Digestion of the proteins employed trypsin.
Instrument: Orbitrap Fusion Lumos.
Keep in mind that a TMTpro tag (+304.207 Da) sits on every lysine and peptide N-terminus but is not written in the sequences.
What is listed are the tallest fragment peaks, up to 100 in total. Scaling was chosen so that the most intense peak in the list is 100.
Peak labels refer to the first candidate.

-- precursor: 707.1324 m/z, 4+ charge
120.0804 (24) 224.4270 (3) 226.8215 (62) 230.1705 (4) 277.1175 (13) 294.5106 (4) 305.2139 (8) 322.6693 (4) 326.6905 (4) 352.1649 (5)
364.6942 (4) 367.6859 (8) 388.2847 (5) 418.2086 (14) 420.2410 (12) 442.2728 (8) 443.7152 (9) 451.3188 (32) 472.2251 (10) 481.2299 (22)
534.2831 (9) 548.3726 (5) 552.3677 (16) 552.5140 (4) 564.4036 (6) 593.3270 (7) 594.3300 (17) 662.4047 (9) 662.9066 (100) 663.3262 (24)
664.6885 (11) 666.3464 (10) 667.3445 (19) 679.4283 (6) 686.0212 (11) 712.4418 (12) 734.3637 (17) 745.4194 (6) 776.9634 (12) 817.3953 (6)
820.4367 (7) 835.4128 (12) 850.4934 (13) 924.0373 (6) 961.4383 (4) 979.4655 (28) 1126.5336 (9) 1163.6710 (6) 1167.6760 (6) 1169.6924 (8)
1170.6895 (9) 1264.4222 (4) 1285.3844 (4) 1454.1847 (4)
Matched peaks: y1 +K 451.3188 | y2 +T 552.3677 | y6++ 662.9066 | y6+++ 442.2728 | y7++ +V 712.4418 | y8++ +E 776.9634 | y9++ +F 850.4934 | y10++ +F 924.0373 | b1 +N(+0.98) 420.2410 | b3 +GG 534.2831 | b4 +E 663.3262 | b5 +A 734.3637 | b6 +T 835.4128 | b8 +SG 979.4655 | b9 +F 1126.5336 | b6-H2O 817.3953 | internal-FE 277.1175 | internal-GFF 352.1649 | F immonium 120.0804 | cleaved tag 305.2139
Interpretation: N(+0.98)GGEATSGFFEVPKNETK, 99%
Mods: deamidation on N1 | Chemical formula: C107[13C]21H200N24[15N]6O40 | Precursor error: -2.1 ppm | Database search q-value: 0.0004 | Measured neutral mass: 2824.500 Da | Order not fixed by the main ion series: S7-G8, P13-E16